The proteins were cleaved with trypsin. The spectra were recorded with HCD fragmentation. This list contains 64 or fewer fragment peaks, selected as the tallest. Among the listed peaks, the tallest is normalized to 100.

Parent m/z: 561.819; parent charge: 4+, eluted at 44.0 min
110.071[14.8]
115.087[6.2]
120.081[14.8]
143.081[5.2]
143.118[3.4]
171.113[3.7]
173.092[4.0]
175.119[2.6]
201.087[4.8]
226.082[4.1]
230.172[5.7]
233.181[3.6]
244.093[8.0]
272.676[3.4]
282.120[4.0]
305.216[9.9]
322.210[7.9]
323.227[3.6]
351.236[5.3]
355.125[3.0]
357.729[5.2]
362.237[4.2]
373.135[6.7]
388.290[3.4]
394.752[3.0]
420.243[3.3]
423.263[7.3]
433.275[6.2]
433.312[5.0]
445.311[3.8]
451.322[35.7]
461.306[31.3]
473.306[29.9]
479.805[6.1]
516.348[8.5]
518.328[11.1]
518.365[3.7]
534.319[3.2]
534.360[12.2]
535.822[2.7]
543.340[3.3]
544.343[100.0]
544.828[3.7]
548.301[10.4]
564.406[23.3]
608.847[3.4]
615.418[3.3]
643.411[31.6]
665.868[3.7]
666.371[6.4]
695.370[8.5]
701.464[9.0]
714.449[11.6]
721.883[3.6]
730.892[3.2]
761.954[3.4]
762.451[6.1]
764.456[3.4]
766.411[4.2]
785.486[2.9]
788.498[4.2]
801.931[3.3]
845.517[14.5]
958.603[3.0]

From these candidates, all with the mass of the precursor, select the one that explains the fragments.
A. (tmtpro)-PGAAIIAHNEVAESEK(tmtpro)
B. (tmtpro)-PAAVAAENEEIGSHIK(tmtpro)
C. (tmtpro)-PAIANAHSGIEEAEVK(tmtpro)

Chosen: B ((tmtpro)-PAAVAAENEEIGSHIK(tmtpro)). Per candidate, the matched b and y ions number 3 for A, 17 for B and 2 for C.

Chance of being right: 99%
Peak assignments:
110.071: imm. H
115.087: internal-AA-28
143.081: internal-AA
143.118: internal-AV-28
171.113: internal-AV
173.092: internal-AE-28
201.087: internal-AE
226.082: internal-EN-18
244.093: internal-EN
282.120: internal-GSH
305.216: intact tag
351.236: y3^2
355.125: internal-ENE-18
373.135: internal-ENE
394.752: y4^2
423.263: y5^2
433.312: y1-18
445.311: a2
451.322: y1
473.306: b2
479.805: y6^2
516.348: a3
544.343: b3
564.406: y2
608.847: y8^2
615.418: a4
643.411: b4
665.868: y9^2
701.464: y3
714.449: b5
721.883: y10-17^2
785.486: b6
788.498: y4
845.517: y5
958.603: y6